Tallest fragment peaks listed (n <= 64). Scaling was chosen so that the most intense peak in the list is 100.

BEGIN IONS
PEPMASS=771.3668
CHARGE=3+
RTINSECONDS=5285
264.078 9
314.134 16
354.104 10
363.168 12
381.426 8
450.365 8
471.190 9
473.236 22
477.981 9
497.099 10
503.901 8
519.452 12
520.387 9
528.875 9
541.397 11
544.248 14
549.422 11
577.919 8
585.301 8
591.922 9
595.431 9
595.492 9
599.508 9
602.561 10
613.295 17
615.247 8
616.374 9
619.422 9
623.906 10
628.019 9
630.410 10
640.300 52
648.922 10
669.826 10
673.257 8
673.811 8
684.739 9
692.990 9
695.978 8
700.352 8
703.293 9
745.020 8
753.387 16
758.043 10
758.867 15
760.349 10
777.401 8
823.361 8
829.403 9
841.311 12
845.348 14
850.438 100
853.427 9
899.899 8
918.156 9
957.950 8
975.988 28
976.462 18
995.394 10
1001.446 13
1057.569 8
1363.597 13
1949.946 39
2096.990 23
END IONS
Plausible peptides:
* TNFPESWLWSDVPLPAC[+57.0215]HR	high
PTMs: carbamidomethylation on C17
Calculated mass: 2311.0844 Da
Backbone bonds with an ion: 6 of 18
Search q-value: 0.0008
Protein match: Anaphylatoxin-like domain-containing protein (A0A8C9ZMQ9)
Residues: 693-711
Measured neutral mass: 2311.079 Da
Residues the ladder does not order: T1-N2, P4-D11, P15-R19
Identified fragments: 314.134 is int(PES) | 363.168 is b3 | 613.295 is int(PESWL) | 640.300 is y5 | 753.387 is y6 | 845.348 is b7-NH3 | 850.438 is y7 | 853.427 is y14-H2O 2+ | 1363.597 is b11 | 1949.946 is y16 | 2096.990 is y17

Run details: The proteins underwent trypsin digestion. The data come from timsTOF Pro.